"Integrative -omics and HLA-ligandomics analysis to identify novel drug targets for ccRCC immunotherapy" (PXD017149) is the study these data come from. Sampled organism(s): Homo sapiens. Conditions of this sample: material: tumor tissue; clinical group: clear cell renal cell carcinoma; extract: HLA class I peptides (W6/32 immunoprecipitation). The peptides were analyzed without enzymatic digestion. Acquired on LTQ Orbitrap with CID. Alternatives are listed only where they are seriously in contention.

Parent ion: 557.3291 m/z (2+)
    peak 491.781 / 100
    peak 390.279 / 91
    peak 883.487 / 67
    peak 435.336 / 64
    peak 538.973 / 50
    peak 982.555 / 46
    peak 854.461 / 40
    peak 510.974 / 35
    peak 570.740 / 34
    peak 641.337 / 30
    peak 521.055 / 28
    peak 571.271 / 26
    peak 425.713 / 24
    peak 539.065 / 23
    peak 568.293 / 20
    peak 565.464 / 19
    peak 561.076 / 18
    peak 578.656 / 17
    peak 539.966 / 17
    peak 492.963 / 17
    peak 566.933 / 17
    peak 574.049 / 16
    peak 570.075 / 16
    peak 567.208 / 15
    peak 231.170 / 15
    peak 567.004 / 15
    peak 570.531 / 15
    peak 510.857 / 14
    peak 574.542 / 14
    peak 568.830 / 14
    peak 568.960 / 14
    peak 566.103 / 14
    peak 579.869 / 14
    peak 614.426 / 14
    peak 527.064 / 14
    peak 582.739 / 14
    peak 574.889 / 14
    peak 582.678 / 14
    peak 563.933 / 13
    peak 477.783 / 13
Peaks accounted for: {"231.170": "y2", "491.781": "b10^2", "571.271": "b6", "614.426": "y6", "883.487": "b9", "982.555": "b10"}
Peptide call: GELEAAKALVL (confidence 90%)
Modifications: none; Intensity explained: 25%; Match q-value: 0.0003; Source protein: Signal transducer and activator of transcription 6 (STAT6, P42226); Residues: 188-198; Species: Homo sapiens